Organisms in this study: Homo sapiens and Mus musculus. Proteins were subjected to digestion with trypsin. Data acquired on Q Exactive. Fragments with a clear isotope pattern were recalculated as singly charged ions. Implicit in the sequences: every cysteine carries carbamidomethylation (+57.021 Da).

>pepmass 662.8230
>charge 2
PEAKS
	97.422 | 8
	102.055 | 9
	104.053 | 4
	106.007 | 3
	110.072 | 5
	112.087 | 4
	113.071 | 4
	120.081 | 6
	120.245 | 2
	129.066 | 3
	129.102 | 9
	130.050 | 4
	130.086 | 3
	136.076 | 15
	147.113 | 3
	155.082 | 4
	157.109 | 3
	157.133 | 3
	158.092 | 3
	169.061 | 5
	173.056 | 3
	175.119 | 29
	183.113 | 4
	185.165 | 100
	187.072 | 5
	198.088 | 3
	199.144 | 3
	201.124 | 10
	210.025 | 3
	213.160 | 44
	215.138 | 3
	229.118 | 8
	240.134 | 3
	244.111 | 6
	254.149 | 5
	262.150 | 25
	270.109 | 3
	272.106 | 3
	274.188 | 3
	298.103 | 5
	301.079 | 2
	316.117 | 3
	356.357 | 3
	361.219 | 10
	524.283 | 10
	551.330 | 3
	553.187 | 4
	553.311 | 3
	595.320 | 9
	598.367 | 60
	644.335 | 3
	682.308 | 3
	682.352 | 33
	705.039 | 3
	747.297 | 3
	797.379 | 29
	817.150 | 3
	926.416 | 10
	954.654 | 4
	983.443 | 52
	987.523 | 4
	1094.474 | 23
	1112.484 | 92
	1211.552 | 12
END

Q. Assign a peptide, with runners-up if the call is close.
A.
1. IVEGEDSAYSVR, probability 99%

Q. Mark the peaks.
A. 102.055: imm(E), 112.087: imm(R-NH3), 136.076: imm(Y), 157.109: y1-H2O+, 158.092: y1-NH3+, 169.061: internal EG-H2O, 175.119: y1+, 185.165: a2+, 187.072: internal EG, 201.124: internal VE-CO, 213.160: b2+, 229.118: internal VE, 274.188: y2+, 298.103: internal EGE-H2O, 316.117: internal EGE, 361.219: y3+, 524.283: y4+, 595.320: y5+, 682.352: y6+, 797.379: y7+, 926.416: y8+, 983.443: y9+, 1094.474: y10-H2O+, 1112.484: y10+, 1211.552: y11+